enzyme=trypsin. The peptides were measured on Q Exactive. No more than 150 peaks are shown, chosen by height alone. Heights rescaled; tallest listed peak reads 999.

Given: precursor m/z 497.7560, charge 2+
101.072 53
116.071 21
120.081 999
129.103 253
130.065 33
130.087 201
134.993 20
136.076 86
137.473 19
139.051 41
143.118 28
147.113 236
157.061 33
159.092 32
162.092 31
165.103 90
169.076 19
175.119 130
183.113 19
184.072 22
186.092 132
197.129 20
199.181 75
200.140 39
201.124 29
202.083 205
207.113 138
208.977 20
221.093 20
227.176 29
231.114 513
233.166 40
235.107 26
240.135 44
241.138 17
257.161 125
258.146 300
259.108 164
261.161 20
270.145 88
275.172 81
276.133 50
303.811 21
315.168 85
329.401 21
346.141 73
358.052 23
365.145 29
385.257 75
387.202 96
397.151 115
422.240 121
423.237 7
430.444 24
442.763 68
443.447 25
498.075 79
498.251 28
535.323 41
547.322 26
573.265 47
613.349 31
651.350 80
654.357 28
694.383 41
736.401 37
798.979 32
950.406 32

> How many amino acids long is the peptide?
Peptide length = 8 residues.

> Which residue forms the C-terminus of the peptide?
K (lysine).

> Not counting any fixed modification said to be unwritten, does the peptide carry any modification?
Yes, the peptide carries cyclisation to pyroglutamate on the N-terminus.

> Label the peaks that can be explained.
147.113 [y(1)] | 275.172 [y(2)] | 422.240 [y(3)] | 535.323 [y(4)] | 736.401 [y(6)] | 259.108 [b(2)] | 346.141 [b(3)] | 573.265 [b(5)] | 129.103 [y(1)-H2O] | 130.087 [y(1)-NH3] | 257.161 [y(2)-H2O] | 258.146 [y(2)-NH3] | 231.114 [a(2)] | 184.072 [SN-H2O internal] | 202.083 [SN internal] | 207.113 [FS-CO internal] | 233.166 [LF-CO internal] | 235.107 [FS internal] | 261.161 [LF internal] | 276.133 [FQ internal] | 315.168 [SNL internal] | 101.072 [immonium Q] | 120.081 [immonium F]

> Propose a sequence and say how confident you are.
(-17.03)-QFSNLFQK 0.99

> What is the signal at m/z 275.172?
That's y(2) at m/z 275.172, in other words the last 2 residues (QK), charge 1+.